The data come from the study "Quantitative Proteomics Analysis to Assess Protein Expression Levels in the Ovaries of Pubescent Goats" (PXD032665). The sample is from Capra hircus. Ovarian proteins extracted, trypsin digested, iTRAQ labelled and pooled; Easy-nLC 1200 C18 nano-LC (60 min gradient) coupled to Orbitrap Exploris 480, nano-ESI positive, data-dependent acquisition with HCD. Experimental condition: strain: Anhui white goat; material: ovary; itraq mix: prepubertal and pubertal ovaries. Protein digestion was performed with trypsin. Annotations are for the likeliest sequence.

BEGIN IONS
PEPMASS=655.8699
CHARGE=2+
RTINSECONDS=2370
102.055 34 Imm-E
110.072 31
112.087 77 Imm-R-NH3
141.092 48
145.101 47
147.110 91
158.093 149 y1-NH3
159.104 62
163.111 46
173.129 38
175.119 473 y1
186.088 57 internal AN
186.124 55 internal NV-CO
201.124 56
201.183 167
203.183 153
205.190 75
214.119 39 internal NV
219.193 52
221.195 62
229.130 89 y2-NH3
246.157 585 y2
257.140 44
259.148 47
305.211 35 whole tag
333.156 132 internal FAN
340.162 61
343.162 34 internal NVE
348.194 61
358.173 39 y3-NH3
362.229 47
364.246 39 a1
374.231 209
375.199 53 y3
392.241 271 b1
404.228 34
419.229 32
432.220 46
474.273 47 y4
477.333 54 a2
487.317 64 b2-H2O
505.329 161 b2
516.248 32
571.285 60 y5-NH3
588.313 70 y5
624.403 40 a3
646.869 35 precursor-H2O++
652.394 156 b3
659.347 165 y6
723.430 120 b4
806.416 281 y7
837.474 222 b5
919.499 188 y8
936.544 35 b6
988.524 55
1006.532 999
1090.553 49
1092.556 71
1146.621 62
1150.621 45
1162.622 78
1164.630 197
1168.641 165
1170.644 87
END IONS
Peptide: (itraq8)-SIFANVEAR - almost certain, 99%
Theoretical neutral mass: 1309.7297 Da; Precursor error: -3.4 ppm; Share of listed intensity explained: 54%